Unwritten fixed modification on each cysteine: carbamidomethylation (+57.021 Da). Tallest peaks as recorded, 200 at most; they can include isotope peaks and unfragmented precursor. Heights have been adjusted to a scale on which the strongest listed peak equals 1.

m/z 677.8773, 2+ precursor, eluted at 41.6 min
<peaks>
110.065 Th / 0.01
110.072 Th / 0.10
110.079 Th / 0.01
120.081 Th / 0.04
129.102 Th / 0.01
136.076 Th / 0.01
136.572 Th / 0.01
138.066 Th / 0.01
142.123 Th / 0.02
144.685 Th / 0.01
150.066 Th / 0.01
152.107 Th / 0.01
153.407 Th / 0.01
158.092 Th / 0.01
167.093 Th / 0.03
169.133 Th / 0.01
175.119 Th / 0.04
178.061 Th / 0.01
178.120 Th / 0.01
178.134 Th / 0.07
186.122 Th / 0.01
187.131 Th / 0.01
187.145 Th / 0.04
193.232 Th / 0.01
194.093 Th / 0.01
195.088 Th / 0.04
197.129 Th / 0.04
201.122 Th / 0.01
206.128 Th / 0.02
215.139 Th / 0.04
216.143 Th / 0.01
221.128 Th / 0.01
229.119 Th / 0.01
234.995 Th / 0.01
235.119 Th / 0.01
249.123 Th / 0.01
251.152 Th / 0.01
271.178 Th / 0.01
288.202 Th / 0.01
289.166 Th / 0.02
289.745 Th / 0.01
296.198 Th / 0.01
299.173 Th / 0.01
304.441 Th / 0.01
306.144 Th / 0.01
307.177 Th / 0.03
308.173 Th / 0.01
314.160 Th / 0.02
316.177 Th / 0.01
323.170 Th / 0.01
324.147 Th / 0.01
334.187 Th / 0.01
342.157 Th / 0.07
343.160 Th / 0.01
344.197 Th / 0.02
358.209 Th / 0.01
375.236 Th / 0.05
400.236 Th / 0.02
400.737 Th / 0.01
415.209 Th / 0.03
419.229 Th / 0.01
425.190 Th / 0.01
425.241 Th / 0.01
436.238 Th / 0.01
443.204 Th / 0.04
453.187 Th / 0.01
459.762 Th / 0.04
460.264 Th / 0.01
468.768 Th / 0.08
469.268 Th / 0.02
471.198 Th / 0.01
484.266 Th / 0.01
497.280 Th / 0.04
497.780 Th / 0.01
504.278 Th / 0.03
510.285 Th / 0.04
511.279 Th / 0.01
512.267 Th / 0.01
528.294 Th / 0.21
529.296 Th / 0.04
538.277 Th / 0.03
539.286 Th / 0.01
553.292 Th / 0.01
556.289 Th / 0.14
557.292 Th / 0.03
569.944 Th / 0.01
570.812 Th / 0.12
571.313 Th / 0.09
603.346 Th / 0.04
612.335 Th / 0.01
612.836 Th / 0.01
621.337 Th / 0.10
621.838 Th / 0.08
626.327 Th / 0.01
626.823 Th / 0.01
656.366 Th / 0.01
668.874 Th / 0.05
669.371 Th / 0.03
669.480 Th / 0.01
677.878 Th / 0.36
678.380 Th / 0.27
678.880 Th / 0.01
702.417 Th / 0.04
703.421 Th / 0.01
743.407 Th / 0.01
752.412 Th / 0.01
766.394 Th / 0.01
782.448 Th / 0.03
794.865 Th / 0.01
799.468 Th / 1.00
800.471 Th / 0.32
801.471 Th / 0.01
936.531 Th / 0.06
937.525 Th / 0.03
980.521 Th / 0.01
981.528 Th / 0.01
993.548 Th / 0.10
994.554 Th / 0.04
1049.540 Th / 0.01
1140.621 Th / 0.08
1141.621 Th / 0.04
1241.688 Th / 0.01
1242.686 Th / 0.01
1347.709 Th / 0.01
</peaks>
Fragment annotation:
- 175.12: y1 +R
- 288.20: y2 +L
- 375.24: y3 +S
- 504.28: y4 +E
- 603.35: y5 +V
- 702.42: y6 +V
- 799.47: y7 +P
- 400.24: y7^2
- 936.53: y8 +H
- 468.77: y8^2
- 993.55: y9 +G
- 497.28: y9^2
- 1140.62: y10 +F
- 570.81: y10^2
- 621.34: y11^2 +T
- 215.14: b2 +IT
- 419.23: b4 +FG
- 556.29: b5 +H
- 752.41: b7 +PV
- 980.52: b9 +VE
- 158.09: y1-NH3
- 271.18: y2-NH3
- 358.21: y3-NH3
- 782.45: y7-NH3
- 459.76: y8-H2O^2
- 612.34: y11-H2O^2
- 197.13: b2-H2O
- 344.20: b3-H2O
- 538.28: b5-H2O
- 1049.54: b10-H2O
- 187.15: a2
- 528.29: a5
- 668.87: precursor-H2O^2
- 677.88: precursor^2
- 167.09: GH-CO internal
- 195.09: GH internal
- 201.12: SL internal
- 221.13: TF-CO internal
- 229.12: VE internal
- 235.12: HP internal
- 249.12: TF internal
- 296.20: PVV internal
- 306.14: TFG internal
- 334.19: HPV internal
- 342.16: FGH internal
- 425.24: PVVE internal
- 443.20: TFGH internal
- 110.07: immonium H
- 120.08: immonium F
- 216.14: b2 isotope
- 343.16: FGH internal isotope
- 400.74: y7^2 isotope
- 460.26: y8-H2O^2 isotope
- 469.27: y8^2 isotope
- 497.78: y9^2 isotope
- 529.30: a5 isotope
- 557.29: b5 isotope
- 571.31: y10^2 isotope
- 612.84: y11-H2O^2 isotope
- 621.84: y11^2 isotope
- 669.37: precursor-H2O^2 isotope
- 678.38: precursor^2 isotope
- 678.88: precursor^2 2nd isotope
- 703.42: y6 isotope
- 800.47: y7 isotope
- 801.47: y7 2nd isotope
- 981.53: b9 isotope
- 994.55: y9 isotope
- 1141.62: y10 isotope
Possible sequences: {"ITFGHPVVESLR": 0.99}
Elemental formula: C62H99N17O17
Theoretical neutral mass: 1353.7405 Da
Matched intensity: 90%
Bonds covered: 11 of 11
Observed mass: 1353.740 Da
Order not shown by the fragments: none

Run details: Organism(s): Homo sapiens. Fragmentation | HCD.